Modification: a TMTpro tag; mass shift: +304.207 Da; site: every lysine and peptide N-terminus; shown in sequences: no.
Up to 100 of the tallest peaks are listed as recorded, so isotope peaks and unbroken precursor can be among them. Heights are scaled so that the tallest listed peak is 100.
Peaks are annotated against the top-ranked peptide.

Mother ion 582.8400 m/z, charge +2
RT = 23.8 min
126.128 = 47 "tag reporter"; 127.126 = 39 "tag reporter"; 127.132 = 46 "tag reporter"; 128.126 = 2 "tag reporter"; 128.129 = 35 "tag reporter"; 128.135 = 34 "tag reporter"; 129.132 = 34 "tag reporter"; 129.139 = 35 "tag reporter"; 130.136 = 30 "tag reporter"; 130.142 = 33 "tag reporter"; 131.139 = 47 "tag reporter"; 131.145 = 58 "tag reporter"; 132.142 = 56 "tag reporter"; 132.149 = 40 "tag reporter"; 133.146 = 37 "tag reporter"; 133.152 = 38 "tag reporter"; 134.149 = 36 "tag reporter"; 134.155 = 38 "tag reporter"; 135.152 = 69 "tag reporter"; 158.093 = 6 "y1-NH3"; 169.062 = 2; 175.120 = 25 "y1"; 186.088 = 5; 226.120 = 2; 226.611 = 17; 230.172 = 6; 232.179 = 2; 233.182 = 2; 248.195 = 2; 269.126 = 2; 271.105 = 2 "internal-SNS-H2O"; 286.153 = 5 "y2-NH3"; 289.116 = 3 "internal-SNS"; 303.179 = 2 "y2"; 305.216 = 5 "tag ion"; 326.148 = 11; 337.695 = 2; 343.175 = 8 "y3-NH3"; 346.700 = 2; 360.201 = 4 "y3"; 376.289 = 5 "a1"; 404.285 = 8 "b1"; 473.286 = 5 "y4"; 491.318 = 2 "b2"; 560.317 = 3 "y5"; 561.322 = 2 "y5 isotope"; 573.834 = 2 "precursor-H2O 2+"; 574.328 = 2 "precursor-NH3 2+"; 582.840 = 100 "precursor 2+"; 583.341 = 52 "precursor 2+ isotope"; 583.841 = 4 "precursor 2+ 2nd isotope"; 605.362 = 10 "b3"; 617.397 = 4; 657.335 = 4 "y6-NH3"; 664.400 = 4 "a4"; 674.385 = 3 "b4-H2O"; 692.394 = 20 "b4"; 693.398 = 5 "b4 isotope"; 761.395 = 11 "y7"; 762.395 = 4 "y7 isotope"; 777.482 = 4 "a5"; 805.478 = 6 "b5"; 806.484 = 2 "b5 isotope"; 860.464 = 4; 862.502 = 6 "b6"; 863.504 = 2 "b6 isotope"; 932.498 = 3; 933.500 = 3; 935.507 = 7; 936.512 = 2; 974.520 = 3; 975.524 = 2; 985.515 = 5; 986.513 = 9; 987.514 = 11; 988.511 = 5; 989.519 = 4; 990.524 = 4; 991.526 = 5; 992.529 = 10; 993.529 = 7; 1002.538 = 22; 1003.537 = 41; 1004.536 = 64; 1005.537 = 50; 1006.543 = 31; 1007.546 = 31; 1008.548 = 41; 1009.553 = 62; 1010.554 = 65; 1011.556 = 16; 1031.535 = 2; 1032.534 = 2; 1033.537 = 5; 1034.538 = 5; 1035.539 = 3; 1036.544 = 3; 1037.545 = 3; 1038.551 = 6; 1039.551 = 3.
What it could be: {"VSNSLGQR": 0.99}
Modified residues: only the fixed ones
Formula: C42[13C]7H86N14[15N]2O16
Calculated mass: 1163.6583 Da
Error: +6.1 ppm
Explained intensity: 64%
Protein: Nectin-3 (Nectin3, Q9JLB9)
Residues: 340-347
Taxon: Mus musculus

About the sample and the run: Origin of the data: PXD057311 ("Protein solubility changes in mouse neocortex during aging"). Derived from Mus musculus. Experimental condition: run type: fraction series; material: neocortex; fraction: basic pH fraction 64. The proteins underwent trypsin digestion. Instrument and fragmentation method: Orbitrap Exploris 480, HCD.